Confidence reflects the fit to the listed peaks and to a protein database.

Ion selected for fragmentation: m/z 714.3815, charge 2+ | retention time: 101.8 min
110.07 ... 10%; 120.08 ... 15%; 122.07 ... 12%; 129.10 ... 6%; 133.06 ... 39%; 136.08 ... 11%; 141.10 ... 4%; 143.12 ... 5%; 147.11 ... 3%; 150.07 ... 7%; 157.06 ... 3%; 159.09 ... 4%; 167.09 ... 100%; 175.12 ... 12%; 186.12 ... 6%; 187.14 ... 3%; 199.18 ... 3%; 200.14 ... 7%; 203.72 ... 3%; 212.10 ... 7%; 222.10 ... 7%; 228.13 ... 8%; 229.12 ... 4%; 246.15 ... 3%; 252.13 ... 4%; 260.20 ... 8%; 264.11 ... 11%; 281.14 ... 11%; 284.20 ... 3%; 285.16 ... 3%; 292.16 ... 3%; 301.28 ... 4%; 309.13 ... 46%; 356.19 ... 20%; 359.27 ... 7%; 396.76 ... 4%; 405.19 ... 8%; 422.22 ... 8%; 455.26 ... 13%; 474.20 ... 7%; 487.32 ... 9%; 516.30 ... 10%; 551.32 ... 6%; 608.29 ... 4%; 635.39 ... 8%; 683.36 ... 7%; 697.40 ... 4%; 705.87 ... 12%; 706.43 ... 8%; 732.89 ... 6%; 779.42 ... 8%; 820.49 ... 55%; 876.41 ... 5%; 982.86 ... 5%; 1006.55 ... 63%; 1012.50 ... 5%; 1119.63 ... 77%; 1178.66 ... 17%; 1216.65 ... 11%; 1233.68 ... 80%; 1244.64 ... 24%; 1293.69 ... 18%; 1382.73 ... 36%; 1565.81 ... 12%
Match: H(cam)NLWNASLFLR, fair, 70%; or (cam)-HNLWNASLFLR, speculative, 15%
These differ only in where the modification sits.
Source protein: Phospholipase A2 (LOC724436, A0A7M7LKE8); Position in protein: 87-97; Taxon: Apis mellifera; Neutral mass: 1426.748 Da
What each peak is, taking the likeliest candidate: imm(H) = 110.07, imm(F) = 120.08, imm(W) = 159.09, a1 = 167.09, y1 = 175.12, int(NL-CO) = 200.14, int(NL) = 228.13, a2 = 281.14, b2 = 309.13, b3-NH3 = 405.19, b3 = 422.22, y9-H2O(2+) = 551.32, b4 = 608.29, y5 = 635.39, prec-NH3(2+) = 705.87, y6 = 706.43, y8 = 1006.55, y9 = 1119.63, y10-NH3 = 1216.65, y10 = 1233.68

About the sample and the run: The sample was taken from Apis mellifera. Sample conditions: material: crude venom. Enzyme: trypsin. Instrument for these spectra: Q Exactive HF-X.